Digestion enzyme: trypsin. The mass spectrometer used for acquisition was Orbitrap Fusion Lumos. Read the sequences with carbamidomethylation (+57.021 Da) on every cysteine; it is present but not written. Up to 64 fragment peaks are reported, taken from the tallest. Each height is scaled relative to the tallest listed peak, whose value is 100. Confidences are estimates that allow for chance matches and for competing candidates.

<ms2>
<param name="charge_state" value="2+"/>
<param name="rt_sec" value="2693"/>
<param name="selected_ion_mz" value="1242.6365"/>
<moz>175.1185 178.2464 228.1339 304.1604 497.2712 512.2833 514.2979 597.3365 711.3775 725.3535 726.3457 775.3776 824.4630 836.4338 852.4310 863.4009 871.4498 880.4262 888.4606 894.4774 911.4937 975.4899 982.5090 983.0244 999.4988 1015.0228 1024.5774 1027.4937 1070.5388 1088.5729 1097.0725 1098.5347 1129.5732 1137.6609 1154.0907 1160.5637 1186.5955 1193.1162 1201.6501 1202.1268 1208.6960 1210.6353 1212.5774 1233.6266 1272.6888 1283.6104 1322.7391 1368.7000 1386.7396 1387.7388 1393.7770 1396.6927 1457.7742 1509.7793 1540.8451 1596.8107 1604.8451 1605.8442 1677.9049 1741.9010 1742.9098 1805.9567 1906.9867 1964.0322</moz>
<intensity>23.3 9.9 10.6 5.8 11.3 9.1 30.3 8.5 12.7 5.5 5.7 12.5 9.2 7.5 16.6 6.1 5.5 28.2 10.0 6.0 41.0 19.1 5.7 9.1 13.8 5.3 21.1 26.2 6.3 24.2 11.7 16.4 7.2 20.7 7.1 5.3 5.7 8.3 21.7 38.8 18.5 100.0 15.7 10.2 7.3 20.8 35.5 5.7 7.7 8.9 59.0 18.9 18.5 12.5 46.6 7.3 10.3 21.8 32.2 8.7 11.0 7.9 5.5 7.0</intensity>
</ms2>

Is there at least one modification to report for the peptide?
Yes: oxidation on M18.

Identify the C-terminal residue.
R, arginine.

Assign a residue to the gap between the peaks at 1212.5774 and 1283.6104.
That is a gap of 71.0330, so it matches alanine (A) (residue mass 71.0371).

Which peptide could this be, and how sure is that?
INTQGTQHFANALLSLNM[Oxidation]PLER
Posterior probability: 99%

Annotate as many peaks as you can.
175.1185: y1+, 228.1339: b2+, 304.1604: y2+, 497.2712: y4-NH3+, 514.2979: y4+, 597.3365: y5-CH4SO+, 711.3775: y6-CH4SO+, 725.3535: b7-H2O+, 726.3457: b7-NH3+, 775.3776: y6+, 824.4630: y7-CH4SO+, 852.4310: a8+, 863.4009: b8-NH3+, 871.4498: y15++, 880.4262: b8+, 888.4606: y7+, 911.4937: y8-CH4SO+, 975.4899: y8+, 999.4988: a9+, 1024.5774: y9-CH4SO+, 1027.4937: b9+, 1070.5388: a10+, 1088.5729: y9+, 1098.5347: b10+, 1137.6609: y10-CH4SO+, 1201.6501: y10+, 1208.6960: y11-CH4SO+, 1210.6353: precursor-CH4SO++, 1212.5774: b11+, 1233.6266: precursor-H2O++, 1272.6888: y11+, 1283.6104: b12+, 1322.7391: y12-CH4SO+, 1368.7000: a13+, 1386.7396: y12+, 1387.7388: y12+ 13C, 1393.7770: y13-CH4SO+, 1396.6927: b13+, 1457.7742: y13+, 1509.7793: b14+, 1540.8451: y14-CH4SO+, 1596.8107: b15+, 1604.8451: y14+, 1677.9049: y15-CH4SO+, 1741.9010: y15+, 1742.9098: y15+ 13C, 1805.9567: y16-CH4SO+, 1964.0322: y18-CH4SO+

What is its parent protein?
NAD-dependent epimerase/dehydratase family protein (PI172_0185, A0AAD1BG81), residues 98 to 119; it is shared, with other genes numbering 12.

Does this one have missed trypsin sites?
Count: 0.

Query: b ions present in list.
b2, b8, b9, b10, b11, b12, b13, b14 and b15.